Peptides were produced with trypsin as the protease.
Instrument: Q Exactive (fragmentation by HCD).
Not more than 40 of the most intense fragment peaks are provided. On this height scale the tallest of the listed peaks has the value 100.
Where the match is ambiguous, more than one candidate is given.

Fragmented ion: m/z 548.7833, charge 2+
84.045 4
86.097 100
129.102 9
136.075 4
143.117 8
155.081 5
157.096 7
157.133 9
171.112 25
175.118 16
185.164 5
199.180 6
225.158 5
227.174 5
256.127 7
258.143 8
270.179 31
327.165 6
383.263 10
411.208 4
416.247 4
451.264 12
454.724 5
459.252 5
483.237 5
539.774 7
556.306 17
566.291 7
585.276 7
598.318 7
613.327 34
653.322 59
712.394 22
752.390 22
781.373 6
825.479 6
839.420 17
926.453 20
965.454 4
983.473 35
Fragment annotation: 175.118 [y1], 451.264 [y3], 566.291 [y4], 653.322 [y5], 327.165 [y5^2], 752.390 [y6], 839.420 [y7], 926.453 [y8], 983.473 [y9], 171.112 [b2], 258.143 [b3], 411.208 [y7-H2O^2], 454.724 [y8-H2O^2], 483.237 [y9-H2O^2], 143.117 [a2], 539.774 [prec-H2O^2], 86.097 [immonium L/I], 136.075 [immonium Y]
Likeliest peptide: LGSSVSDYIR
Match probability: 99%
Runners-up: none
Modified residues: none
Share of listed intensity explained: 63%
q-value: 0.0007
Precursor neutral mass: 1095.552 Da
Order not shown by the fragments: Y8-I9